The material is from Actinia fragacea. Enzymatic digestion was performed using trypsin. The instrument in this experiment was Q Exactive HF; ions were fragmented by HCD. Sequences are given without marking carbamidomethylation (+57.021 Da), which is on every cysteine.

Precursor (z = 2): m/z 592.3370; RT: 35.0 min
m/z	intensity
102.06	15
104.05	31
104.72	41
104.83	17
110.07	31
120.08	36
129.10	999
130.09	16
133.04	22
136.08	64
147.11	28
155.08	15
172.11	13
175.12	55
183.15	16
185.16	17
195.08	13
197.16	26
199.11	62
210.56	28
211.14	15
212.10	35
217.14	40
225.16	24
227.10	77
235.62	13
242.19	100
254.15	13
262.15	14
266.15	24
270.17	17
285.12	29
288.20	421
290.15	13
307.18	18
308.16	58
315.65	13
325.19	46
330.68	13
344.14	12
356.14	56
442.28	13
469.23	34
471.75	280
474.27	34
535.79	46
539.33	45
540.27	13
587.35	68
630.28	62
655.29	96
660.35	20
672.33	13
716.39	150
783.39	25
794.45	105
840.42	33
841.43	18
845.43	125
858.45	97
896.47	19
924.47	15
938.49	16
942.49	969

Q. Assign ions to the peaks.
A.
102.06  Imm-E
175.12  y1
199.11  int(PE-CO)
225.16  b2-NH3
227.10  int(PE)
242.19  b2
288.20  y2
356.14  int(PEE)
469.23  int(PEEL)
471.75  y8^2
474.27  y4
535.79  y9^2
540.27  int(PEELA)
587.35  y5
655.29  int(PEELAD)
716.39  y6
845.43  y7
896.47  b8
924.47  y8-H2O
942.49  y8

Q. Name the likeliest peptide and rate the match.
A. LKPEELADLR, confident

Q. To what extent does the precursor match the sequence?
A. Theoretical m/z = 592.3377, thus error = -1.2 ppm.

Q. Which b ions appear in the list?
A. b2 and b8.